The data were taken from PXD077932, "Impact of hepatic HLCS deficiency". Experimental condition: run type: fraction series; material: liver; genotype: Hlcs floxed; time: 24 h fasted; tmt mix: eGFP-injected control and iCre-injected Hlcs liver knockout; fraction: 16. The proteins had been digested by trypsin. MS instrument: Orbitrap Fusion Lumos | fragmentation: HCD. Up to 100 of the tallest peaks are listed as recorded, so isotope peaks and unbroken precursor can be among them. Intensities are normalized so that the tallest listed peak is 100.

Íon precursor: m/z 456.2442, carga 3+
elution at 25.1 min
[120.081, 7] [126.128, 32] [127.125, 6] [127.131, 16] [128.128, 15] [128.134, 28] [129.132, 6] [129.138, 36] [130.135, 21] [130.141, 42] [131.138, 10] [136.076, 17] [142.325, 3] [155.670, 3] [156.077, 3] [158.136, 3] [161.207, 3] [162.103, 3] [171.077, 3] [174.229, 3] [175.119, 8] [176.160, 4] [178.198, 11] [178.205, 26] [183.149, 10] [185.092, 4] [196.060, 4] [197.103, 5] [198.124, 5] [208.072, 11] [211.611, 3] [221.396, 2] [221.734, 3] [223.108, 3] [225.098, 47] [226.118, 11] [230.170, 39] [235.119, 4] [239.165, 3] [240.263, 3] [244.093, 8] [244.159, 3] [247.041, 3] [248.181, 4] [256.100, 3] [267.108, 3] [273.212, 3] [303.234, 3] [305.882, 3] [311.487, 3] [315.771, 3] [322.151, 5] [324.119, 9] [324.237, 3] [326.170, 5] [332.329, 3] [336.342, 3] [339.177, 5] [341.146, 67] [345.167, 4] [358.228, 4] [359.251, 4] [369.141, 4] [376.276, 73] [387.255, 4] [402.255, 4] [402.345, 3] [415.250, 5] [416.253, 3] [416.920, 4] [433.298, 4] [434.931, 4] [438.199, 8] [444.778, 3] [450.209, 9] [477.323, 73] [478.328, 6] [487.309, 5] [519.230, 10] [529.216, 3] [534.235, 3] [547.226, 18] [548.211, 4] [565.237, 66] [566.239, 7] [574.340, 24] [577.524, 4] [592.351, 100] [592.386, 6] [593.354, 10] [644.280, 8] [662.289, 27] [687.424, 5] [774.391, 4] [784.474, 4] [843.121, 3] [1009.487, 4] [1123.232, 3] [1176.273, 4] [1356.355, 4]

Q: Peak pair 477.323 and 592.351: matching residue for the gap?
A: Subtraction gives 115.028, which matches the residue mass of aspartate (D) (115.027).

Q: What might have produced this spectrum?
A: {"SHPQDPIDTK(tmt)": "almost certain, 99%"}

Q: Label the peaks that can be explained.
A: 376.28 (y1) | 477.32 (y2) | 239.17 (y2++) | 592.35 (y3) | 225.10 (b2) | 322.15 (b3) | 450.21 (b4) | 565.24 (b5) | 662.29 (b6) | 359.25 (y1-NH3) | 574.34 (y3-H2O) | 687.42 (y4-H2O) | 784.47 (y5-H2O) | 547.23 (b5-H2O) | 548.21 (b5-NH3) | 644.28 (b6-H2O) | 197.10 (a2) | 198.12 (PQ-CO internal) | 226.12 (PQ internal) | 235.12 (HP internal) | 244.09 (QD internal) | 326.17 (DPI internal) | 341.15 (PQD internal) | 438.20 (PQDP internal) | 230.17 (cleaved tag) | 126.13 (reporter) | 127.13 (reporter) | 127.13 (reporter) | 128.13 (reporter) | 128.13 (reporter) | 129.13 (reporter) | 129.14 (reporter) | 130.14 (reporter) | 130.14 (reporter) | 131.14 (reporter) | 478.33 (y2 isotope) | 566.24 (b5 isotope) | 593.35 (y3 isotope)